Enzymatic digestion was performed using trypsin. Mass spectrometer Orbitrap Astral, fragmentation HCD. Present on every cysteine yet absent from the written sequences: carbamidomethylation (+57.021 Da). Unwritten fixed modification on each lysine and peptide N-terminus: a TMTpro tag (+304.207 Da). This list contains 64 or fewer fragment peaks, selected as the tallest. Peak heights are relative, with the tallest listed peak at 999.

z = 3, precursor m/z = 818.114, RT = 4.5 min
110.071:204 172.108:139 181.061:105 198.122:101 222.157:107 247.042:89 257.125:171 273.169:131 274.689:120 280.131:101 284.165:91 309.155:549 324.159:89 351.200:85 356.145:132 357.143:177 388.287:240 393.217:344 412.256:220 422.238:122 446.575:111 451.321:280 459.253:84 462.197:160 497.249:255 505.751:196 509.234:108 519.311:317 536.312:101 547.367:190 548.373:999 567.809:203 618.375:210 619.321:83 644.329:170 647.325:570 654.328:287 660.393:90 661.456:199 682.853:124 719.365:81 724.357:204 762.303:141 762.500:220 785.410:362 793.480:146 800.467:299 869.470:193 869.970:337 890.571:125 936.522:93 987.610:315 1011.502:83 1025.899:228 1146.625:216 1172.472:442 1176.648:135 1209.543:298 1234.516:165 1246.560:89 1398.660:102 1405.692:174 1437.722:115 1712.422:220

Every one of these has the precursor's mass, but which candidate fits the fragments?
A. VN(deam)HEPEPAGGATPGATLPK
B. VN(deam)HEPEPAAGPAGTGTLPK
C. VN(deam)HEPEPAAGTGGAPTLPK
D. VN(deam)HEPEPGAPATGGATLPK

Option A, VN(deam)HEPEPAGGATPGATLPK. Matched b and y fragment ions: 13 for A, 10 for B, 11 for C and 10 for D.

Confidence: 98%
Assignments:
y2	548.373
b10^2+	647.325
b4	785.410
b4^2+	393.217
b2	519.311
y7	987.610
y1	451.321
b6-H2O^2+	497.249
y4	762.500
b12-H2O^2+	724.357
immonium H	110.071
y3	661.456
AGGA internal	257.125
EPE internal	356.145
y6	890.571
b11^2+	682.853
y2^2+	274.689
PEPAGG internal	509.234
y8-NH3^2+	536.312
b6	1011.502